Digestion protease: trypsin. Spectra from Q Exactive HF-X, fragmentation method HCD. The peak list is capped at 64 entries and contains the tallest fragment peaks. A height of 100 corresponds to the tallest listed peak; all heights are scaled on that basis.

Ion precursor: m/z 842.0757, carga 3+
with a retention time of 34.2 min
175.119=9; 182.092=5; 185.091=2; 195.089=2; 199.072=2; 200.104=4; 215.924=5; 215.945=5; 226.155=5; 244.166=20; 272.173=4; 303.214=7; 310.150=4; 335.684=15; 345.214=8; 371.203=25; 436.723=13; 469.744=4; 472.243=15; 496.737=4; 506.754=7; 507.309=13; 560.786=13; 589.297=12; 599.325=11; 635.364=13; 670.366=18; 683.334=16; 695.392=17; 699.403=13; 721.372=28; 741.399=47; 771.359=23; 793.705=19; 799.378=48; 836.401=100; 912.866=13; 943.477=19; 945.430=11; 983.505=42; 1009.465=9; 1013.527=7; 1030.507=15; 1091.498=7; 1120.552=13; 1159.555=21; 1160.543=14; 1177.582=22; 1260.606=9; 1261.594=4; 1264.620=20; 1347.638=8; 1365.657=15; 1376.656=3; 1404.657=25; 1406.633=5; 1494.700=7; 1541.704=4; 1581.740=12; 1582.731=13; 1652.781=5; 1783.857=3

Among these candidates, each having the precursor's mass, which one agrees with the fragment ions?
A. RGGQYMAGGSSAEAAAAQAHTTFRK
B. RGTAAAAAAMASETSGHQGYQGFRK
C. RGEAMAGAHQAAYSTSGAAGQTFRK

It is B, RGTAAAAAAMASETSGHQGYQGFRK. b and y ions that find a matching peak: 1 for A, 31 for B and 2 for C.

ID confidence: 0.99
Peak assignments: parent-17^3+ 836.40, b(9) 741.40, y(8) 983.51, b(16) 1404.66, b(9)^2+ 371.20, b(17)^2+ 771.36, y(10) 1177.58, b(13) 1159.56, y(11) 1264.62, b(11) 943.48, b(8) 670.37, y(12)^2+ 683.33, b(12) 1030.51, b(11)^2+ 472.24, y(12) 1365.66, b(8)^2+ 335.68, y(10)-17 1160.54, y(4) 507.31, y(14) M+1 1582.73, b(10)^2+ 436.72, y(9) 1120.55, y(5) 635.36, y(9)^2+ 560.79, y(14) 1581.74, y(10)^2+ 589.30, b(7) 599.33, b(20)^2+ 945.43, b(21)^2+ 1009.47, b(14) 1260.61, b(15) 1347.64, y(13) 1494.70, b(12)-18^2+ 506.75, y(2) 303.21, y(15) 1652.78, b(17) 1541.70, a(16) 1376.66, int GH 195.09